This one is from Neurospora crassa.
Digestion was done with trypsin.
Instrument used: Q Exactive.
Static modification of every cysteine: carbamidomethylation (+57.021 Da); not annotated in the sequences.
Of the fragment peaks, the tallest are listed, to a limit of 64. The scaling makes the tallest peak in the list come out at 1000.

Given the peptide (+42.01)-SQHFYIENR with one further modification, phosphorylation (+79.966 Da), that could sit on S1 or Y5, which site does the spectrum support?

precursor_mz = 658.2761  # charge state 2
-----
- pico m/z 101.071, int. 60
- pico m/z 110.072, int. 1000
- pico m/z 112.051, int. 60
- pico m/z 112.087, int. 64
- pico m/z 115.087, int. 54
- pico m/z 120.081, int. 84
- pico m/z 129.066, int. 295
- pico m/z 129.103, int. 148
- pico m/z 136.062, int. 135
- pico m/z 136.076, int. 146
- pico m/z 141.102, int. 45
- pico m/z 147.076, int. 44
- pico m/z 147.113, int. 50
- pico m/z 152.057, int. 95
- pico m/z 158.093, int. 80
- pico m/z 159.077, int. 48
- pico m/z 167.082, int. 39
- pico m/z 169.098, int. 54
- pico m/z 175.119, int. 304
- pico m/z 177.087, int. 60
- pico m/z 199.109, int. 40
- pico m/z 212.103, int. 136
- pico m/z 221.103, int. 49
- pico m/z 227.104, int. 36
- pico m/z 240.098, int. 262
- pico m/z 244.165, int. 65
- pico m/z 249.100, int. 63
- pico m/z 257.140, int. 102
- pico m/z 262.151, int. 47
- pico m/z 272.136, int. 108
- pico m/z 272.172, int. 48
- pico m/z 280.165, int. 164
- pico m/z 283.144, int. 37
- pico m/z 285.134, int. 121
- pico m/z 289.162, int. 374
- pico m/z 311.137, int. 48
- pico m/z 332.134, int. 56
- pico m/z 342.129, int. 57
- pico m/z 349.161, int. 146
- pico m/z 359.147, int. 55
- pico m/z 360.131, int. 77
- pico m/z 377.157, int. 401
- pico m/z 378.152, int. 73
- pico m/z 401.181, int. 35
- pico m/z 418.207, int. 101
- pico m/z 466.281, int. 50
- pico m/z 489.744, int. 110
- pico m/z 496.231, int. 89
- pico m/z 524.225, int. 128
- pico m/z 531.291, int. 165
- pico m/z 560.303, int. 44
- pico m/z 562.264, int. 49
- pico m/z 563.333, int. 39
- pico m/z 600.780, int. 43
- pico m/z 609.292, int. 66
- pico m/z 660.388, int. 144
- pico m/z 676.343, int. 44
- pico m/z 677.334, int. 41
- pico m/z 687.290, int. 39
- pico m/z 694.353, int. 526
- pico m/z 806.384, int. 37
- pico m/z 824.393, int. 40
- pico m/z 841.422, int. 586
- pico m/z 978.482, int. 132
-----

Supporting ion data: y5+ at 694.353, y6+ at 841.422 and y7+ at 978.482. Fit: S1, not Y5. Modification site S1, peptide (+42.01)-S(+79.97)QHFYIENR.

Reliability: secure, 99%
Marked peaks: 101.07 Imm-Q, 110.07 Imm-H, 112.09 Imm-R-NH3, 120.08 Imm-F, 136.08 Imm-Y, 158.09 y1-NH3+, 175.12 y1+, 240.10 b2-H3PO4+, 257.14 y4-H2O++, 272.14 y2-NH3+, 283.14 internal FY-CO, 285.13 internal HF, 289.16 y2+, 311.14 internal FY, 377.16 b3-H3PO4+, 401.18 y3-NH3+, 418.21 y3+, 489.74 y7++, 524.23 b4-H3PO4+, 531.29 y4+, 609.29 precursor-H3PO4++, 676.34 y5-H2O+, 687.29 b5-H3PO4+, 694.35 y5+, 824.39 y6-NH3+, 841.42 y6+, 978.48 y7+